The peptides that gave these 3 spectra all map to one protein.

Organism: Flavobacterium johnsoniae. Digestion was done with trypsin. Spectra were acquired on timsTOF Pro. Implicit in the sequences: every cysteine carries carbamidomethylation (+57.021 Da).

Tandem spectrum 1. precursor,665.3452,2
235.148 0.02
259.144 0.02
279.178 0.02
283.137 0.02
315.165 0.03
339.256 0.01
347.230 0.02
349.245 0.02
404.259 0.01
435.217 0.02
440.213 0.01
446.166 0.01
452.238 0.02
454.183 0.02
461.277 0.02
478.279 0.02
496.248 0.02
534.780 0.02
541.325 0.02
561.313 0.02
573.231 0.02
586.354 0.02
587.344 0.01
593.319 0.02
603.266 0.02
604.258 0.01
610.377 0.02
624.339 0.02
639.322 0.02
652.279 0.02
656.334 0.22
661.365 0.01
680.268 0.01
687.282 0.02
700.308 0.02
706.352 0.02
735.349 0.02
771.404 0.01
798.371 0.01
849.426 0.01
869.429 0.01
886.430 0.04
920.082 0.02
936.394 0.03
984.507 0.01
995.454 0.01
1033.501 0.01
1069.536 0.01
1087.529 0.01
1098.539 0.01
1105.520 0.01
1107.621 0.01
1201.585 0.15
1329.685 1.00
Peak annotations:
ion	m/z
b3-H2O	279.178
internal GGLS	315.165
y3	347.230
b7++	435.217
y5	461.277
y6	624.339
parent-H2O++	656.334
b6	706.352
y7	771.404
b7	869.429
y8	886.430
y9	1033.501
y10-NH3	1087.529
y11	1201.585
parent	1329.685
Match: KPAFDFYGGLSK
Posterior probability: 99%

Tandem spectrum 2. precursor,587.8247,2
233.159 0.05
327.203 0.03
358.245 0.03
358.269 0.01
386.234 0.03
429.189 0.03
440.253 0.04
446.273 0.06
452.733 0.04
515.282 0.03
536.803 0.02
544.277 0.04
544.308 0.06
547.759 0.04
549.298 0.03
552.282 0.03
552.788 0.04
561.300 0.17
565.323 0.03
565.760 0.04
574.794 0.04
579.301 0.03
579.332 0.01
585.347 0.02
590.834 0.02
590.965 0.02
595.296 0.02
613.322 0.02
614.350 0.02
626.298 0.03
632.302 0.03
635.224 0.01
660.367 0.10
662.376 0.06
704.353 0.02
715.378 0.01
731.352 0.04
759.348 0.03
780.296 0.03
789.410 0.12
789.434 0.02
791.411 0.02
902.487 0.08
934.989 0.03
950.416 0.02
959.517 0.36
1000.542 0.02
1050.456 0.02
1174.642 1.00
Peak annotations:
ion	m/z
a4	358.245
b4	386.234
y4	446.273
b5	515.282
y5-NH3	544.277
y10++	544.308
y5	561.300
b6	614.350
y6	660.367
y7	789.410
y8	902.487
y9	959.517
b10	1000.542
parent	1174.642
Match: SKGIEVDVTAR
Posterior probability: 99%

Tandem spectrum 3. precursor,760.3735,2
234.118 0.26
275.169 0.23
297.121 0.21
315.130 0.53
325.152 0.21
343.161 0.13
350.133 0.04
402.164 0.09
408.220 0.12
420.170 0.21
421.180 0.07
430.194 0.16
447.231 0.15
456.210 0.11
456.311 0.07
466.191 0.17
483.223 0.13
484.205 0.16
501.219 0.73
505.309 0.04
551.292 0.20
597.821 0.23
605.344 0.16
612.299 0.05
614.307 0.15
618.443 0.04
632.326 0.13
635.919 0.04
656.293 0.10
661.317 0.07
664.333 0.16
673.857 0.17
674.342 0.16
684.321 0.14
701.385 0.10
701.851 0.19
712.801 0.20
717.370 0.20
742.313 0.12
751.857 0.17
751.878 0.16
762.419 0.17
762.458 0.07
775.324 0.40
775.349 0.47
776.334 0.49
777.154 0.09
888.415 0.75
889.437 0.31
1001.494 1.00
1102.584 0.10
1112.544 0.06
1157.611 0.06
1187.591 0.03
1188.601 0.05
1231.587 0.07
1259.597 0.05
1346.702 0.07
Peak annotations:
ion	m/z
b4-H2O	315.130
b5-H2O	402.164
y3	408.220
b5	420.170
b6-H2O	501.219
b7-H2O	614.307
b7	632.326
y12-H2O++	664.333
parent-NH3++	751.857
y6	775.349
y7	888.415
y8	1001.494
b11	1112.544
y10	1187.591
a12	1231.587
b12	1259.597
Match: SSSASVLLN[Deamidated]HDFNK
Posterior probability: 90%

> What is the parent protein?
Iron complex outermembrane recepter protein (SAMN05444388_10520, A0A1M5NI94).

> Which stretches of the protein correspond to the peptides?
KPAFDFYGGLSK (190-201), SSSASVLLNHDFNK (286-299), SKGIEVDVTAR (580-590).

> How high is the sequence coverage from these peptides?
The coverage comes to 37 of 742 residues, or 5%.